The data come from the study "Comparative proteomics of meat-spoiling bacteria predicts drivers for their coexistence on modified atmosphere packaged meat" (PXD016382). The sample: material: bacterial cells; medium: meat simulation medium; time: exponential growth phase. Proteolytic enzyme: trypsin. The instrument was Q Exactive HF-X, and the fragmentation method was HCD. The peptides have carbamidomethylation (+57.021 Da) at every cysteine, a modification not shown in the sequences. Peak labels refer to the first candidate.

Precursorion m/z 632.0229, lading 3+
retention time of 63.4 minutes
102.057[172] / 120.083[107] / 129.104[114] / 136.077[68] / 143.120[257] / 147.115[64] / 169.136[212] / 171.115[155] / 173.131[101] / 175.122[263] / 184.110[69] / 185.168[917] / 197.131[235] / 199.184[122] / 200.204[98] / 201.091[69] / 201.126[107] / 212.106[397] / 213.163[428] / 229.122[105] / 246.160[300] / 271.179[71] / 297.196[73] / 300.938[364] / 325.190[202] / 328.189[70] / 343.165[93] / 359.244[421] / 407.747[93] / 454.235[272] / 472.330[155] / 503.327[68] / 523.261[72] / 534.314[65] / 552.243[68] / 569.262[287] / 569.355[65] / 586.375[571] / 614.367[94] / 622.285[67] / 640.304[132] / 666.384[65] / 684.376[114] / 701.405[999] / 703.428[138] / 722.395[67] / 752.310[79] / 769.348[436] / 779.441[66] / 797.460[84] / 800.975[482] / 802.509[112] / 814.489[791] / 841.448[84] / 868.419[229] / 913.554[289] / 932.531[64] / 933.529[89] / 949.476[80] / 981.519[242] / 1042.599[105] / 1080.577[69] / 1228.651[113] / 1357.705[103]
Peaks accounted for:
175.12 y1
246.16 y2
359.24 y3
472.33 y4
586.38 y5
701.41 y6
814.49 y7
407.75 y7²⁺
913.55 y8
1042.60 y9
1228.65 y11
1357.71 y12
841.45 y15²⁺
213.16 b2
666.38 b6
1080.58 b10
569.36 y5-NH3
684.38 y6-NH3
797.46 y7-NH3
185.17 a2
169.14 int. VP-CO
184.11 int. PN-CO
197.13 int. VP
201.09 int. AE
201.13 int. EV-CO
212.11 int. PN
229.12 int. EV
325.19 int. PNI
328.19 int. VLD
343.17 int. LDN
454.24 int. PNIE
569.26 int. PNIED
640.30 int. PNIEDA
102.06 imm(E)
Interpretation: IVPNIEDAEVLDNLLAR
Est. probability: 99%
Next best: none in contention
Monoisotopic mass: 1893.0207 Da
Error: +13.8 ppm
Bond coverage: 12 of 16
Protein match: Component of an iron-sulfur oxidase (lutB, A0A1D2KNF7)
Species: Brochothrix thermosphacta